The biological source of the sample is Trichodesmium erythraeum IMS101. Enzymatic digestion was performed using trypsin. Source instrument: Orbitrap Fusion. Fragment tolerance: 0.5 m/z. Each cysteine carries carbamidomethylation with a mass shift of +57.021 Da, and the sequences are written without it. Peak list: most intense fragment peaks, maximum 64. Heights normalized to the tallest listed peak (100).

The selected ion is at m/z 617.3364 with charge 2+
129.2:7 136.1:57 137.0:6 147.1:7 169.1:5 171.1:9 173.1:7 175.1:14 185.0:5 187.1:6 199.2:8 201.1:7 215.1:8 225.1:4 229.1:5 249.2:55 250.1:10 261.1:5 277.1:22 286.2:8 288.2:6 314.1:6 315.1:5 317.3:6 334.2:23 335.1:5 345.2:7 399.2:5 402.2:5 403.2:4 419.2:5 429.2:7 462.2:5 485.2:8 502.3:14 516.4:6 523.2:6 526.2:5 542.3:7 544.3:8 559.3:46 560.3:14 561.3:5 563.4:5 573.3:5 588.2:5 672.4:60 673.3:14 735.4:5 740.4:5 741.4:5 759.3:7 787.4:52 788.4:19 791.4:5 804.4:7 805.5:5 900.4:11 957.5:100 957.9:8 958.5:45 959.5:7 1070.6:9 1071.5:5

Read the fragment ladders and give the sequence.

In neutral form, the 2+ precursor at m/z 617.3364 has a mass of 1232.658 Da.

We read the y series from the C-terminus, starting from water plus a proton (19.018):
y1 175.1: +156.1 = R
y(n) 502.3: +327.2 = an open gap
y(n) 559.3: +57.0 = G
y(n) 672.4: +113.1 = L/I
y(n) 787.4: +115.0 = D
y(n) 900.4: +113.0 = L/I
y(n) 957.5: +57.1 = G
y(n) 1070.6: +113.1 = L/I
From the end of the y ladder to the whole peptide (MH+): 163.1 = Y

b-ion ladder, read starting at the N-terminus, from a single proton (1.007):
b2 277.1: +276.1 = tentatively E + F, or E + M(+15.99), or L/I + Y, order unknown
b3 334.2: +57.1 = G

These singly charged ions give only part of the sequence: YLGLDLG[327.2 Da]R. L stands for leucine or isoleucine, which have the same mass.

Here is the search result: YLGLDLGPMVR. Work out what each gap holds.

327.2 Da is PMV, whose residues add up to 327.162.
The whole peptide comes to 1232.659 Da, against 1232.658 measured.

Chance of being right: 99%
Fragment annotation:
y(1) +R: 175.1
y(4) +PMV: 502.3
y(5) +G: 559.3
y(6) +L: 672.4
y(7) +D: 787.4
y(8) +L: 900.4
y(9) +G: 957.5
y(10) +L: 1070.6
b(2) +YL: 277.1
b(3) +G: 334.2
y(4)-NH3: 485.2
y(5)-NH3: 542.3
b(4)-H2O: 429.2
b(5)-H2O: 544.3
a(2): 249.2
a(4): 419.2
y(5) 13C: 560.3
y(6) 13C: 673.3
y(7) 13C: 788.4
y(10) 13C: 1071.5